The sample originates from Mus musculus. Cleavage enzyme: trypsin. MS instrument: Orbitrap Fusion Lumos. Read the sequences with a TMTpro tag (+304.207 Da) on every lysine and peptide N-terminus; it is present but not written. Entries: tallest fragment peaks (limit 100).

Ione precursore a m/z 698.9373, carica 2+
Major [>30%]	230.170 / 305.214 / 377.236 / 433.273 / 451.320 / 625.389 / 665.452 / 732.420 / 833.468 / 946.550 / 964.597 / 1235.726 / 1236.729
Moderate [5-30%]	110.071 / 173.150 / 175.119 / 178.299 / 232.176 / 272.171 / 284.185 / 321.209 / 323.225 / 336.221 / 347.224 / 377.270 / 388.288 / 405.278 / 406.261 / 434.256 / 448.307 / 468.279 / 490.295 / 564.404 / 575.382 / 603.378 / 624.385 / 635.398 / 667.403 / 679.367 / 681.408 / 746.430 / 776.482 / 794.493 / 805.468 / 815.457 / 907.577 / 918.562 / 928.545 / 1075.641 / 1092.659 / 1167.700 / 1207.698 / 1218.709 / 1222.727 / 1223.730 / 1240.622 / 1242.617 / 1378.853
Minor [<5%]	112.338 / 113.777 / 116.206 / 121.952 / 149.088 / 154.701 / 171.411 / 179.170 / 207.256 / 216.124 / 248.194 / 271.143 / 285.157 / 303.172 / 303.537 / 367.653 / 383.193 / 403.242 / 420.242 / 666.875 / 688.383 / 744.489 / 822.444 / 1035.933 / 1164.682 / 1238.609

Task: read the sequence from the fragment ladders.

With a charge of 2+, the precursor at m/z 698.9373 amounts to 1395.860 Da as a neutral molecule.

y series, C-terminal residue first, counted from water plus a proton (19.018):
y1 451.320: +432.302 = K(+304.21)
y2 564.404: +113.084 = L/I
y3 665.452: +101.048 = T
y4 794.493: +129.041 = E
y5 907.577: +113.084 = L/I
y6 964.597: +57.020 = G
MH+ exceeds the last y ion by 432.27, corresponding to Q with the terminal +304.21

In the b series, reading runs from the N-terminus and begins at a proton (1.007):
b1 433.273: +432.266 = Q with the terminal +304.21
b2 490.295: +57.022 = G
b3 603.378: +113.083 = L/I
b4 732.420: +129.042 = E
b5 833.468: +101.048 = T
b6 946.550: +113.082 = L/I
Gap from the last b ion to MH+ - H2O: 432.31 = K(+304.21)

Spectrum assigned to QGLETLK (calc. 1395.858 Da). Caveat: nothing in these steps tells L from I.

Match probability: 0.99
Matched peaks: 451.320 = y1; 564.404 = y2; 665.452 = y3; 794.493 = y4; 907.577 = y5; 964.597 = y6; 433.273 = b1; 490.295 = b2; 603.378 = b3; 732.420 = b4; 833.468 = b5; 946.550 = b6; 776.482 = y4-H2O; 815.457 = b5-H2O; 928.545 = b6-H2O; 405.278 = a1; 575.382 = a3; 805.468 = a5; 918.562 = a6; 305.214 = cleaved tag